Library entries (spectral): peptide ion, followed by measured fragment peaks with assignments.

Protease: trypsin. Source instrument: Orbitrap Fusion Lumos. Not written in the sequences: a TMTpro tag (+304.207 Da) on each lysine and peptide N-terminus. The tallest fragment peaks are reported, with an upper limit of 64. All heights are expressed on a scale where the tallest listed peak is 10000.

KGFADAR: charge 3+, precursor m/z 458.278
(175.119 | 1110) [y(1)+]
(226.815 | 667)
(226.831 | 381)
(229.129 | 600) [y(2)-NH3+]
(230.170 | 484)
(246.156 | 10000) [y(2)+]
(344.156 | 122) [y(3)-NH3+]
(355.265 | 143)
(361.182 | 203) [y(3)+]
(369.263 | 112) [b(1)++]
(397.772 | 285) [b(2)++]
(471.307 | 449) [b(3)++]
(477.036 | 111)
(486.779 | 104)
(506.823 | 467) [b(4)++]
(528.349 | 131)
(563.836 | 192)
(564.339 | 3181) [b(5)++]
(572.330 | 308)
(581.394 | 119)
(582.398 | 207)
(594.340 | 102)
(599.839 | 147)
(600.339 | 224)
(600.841 | 385)
(606.348 | 873)
(608.350 | 1610)
(608.852 | 2041)
(609.353 | 2969)
(636.309 | 382) [y(6)+]
(745.386 | 129)
(817.429 | 132)
(858.516 | 103)
(898.508 | 181)
(966.541 | 349)
(969.530 | 115)
(970.544 | 969)
(972.550 | 1530)
(986.530 | 142)
(988.535 | 249)
(1045.547 | 389)
(1050.543 | 660)
(1058.567 | 1827)
(1060.579 | 1466)
(1062.580 | 2328)
(1064.580 | 1414)
(1090.578 | 587)
ID confidence: confident

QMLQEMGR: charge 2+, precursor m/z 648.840
(215.114 | 378) [y(2)-NH3+]
(226.811 | 616)
(226.827 | 1393)
(230.169 | 1052)
(233.179 | 287)
(242.149 | 172)
(258.108 | 221)
(273.518 | 186)
(304.230 | 169)
(305.213 | 817) [tag ion]
(339.202 | 315)
(346.152 | 286) [y(3)-NH3+]
(352.740 | 303)
(363.180 | 1473) [y(3)+]
(371.191 | 237)
(388.288 | 259)
(390.303 | 458)
(405.277 | 241) [a(1)+]
(418.298 | 1335)
(433.274 | 1093) [b(1)+]
(451.319 | 1078)
(467.750 | 228)
(477.021 | 244)
(489.333 | 302)
(492.221 | 338) [y(4)+]
(502.233 | 325)
(522.274 | 194)
(564.312 | 1703) [b(2)+]
(580.358 | 571)
(618.376 | 627)
(619.199 | 172)
(620.280 | 412) [y(5)+]
(640.322 | 219) [precursor-NH3++]
(677.395 | 1101) [b(3)+]
(679.429 | 422)
(708.365 | 194)
(717.445 | 401)
(733.367 | 407) [y(6)+]
(745.356 | 207)
(805.456 | 721) [b(4)+]
(808.475 | 459)
(819.399 | 182)
(846.487 | 471)
(864.408 | 508) [y(7)+]
(864.502 | 241)
(879.508 | 699)
(881.427 | 216)
(893.535 | 238)
(906.503 | 227) [a(5)+]
(934.500 | 1111) [b(5)+]
(971.484 | 314)
(992.461 | 373)
(992.592 | 287)
(1049.487 | 342)
(1067.508 | 743)
(1067.640 | 274)
(1123.524 | 1401)
(1135.545 | 1178)
(1135.670 | 1712)
(1137.662 | 1141)
(1139.547 | 3490)
(1139.678 | 1146)
(1140.549 | 8399)
(1141.550 | 10000)
ID confidence: confident